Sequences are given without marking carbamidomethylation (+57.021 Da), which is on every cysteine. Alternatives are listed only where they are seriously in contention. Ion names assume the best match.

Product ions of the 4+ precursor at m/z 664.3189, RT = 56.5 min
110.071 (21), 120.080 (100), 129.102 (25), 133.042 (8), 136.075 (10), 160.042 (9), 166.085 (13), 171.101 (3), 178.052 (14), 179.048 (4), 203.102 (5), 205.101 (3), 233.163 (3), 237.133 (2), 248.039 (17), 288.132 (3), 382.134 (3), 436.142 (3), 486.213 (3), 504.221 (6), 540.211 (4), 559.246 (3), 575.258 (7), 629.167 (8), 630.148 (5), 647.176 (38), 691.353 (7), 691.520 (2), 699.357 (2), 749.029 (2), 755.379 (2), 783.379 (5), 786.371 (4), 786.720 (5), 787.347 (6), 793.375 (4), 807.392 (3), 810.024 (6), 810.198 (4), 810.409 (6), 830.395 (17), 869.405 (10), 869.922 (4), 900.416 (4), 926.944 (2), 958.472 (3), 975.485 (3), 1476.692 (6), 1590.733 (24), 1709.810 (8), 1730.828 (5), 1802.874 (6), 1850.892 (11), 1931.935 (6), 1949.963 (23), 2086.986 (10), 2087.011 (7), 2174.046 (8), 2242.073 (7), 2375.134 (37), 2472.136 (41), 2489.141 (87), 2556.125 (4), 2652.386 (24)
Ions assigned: imm(H) 110.07 | imm(F) 120.08 | imm(C(cam)) 133.04 | y1 166.09 | internal VH 237.13 | b5(2+) 288.13 | b4-18 486.21 | b4 504.22 | b5 575.26 | b22(3+) 830.40 | b15(2+) 869.41 | y8-17 900.42 | b17(2+) 975.49 | b13 1476.69 | b14 1590.73 | b16 1850.89 | b17-18 1931.94 | b17 1949.96 | b18 2087.01 | b19 2174.05 | b21 2375.13 | b22-17 2472.14 | b22 2489.14
Proposed sequence: KCNTATCATQRLANFLVHSSNNF
Posterior probability: 99%
Alternative assignments: nothing close
PTMs: only the fixed ones | Formula: C111H176N36O36S2 | Precursor error: -0.9 ppm | Backbone bonds with an ion: 11 of 22 | Source protein: Islet amyloid polypeptide (IAPP, P10997) | Protein positions: 34-56 | Residues whose order the peaks leave open: K1-T4, T6-A13, S20-N21

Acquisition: The study's record names Homo sapiens and Mus musculus. The peptides under study were measured in the absence of a protease digestion step. Spectra were acquired on Q Exactive.